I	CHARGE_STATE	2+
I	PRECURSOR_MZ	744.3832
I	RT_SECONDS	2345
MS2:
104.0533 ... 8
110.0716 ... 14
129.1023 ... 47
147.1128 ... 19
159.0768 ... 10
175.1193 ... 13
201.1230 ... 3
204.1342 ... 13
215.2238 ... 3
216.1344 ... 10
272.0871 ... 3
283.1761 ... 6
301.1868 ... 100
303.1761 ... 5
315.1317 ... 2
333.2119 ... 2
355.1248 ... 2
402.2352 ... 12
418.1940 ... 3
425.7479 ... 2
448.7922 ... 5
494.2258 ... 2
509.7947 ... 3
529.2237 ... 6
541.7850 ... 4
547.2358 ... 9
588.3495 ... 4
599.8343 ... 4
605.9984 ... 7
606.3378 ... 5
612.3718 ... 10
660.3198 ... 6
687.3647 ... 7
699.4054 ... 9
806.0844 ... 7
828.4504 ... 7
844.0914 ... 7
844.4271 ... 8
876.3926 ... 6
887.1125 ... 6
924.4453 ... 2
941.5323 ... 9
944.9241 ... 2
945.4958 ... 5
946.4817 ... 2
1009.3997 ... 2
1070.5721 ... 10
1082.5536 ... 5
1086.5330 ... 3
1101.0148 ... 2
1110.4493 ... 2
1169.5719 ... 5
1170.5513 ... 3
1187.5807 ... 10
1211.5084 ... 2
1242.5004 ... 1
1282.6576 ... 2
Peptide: DSSKELESPLTPGK
ID confidence: 99%
Modifications: none
Precursor mass error: +0.2 ppm
Intensity explained: 66%
Fragment matches:
129.1023,y_1-H2O
147.1128,y_1
204.1342,y_2
216.1344,SK internal
272.0871,b_3-H2O
283.1761,y_3-H2O
301.1868,y_3
402.2352,y_4
418.1940,b_4
529.2237,b_5-H2O
547.2358,b_5
599.8343,y_11²⁺
612.3718,y_6
660.3198,b_6
699.4054,y_7
828.4504,y_8
876.3926,b_8
941.5323,y_9
1070.5721,y_10
1086.5330,b_10
1169.5719,b_11-H2O
1170.5513,b_11-NH3
1187.5807,b_11

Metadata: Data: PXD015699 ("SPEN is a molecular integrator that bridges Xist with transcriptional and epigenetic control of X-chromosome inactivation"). The sample under study is from Mus musculus. Experimental condition: material: nuclear extract; extract: GFP-trap immunoprecipitate. Digestion was done with trypsin. Precursors were fragmented using HCD; instrument: Q Exactive HF-X.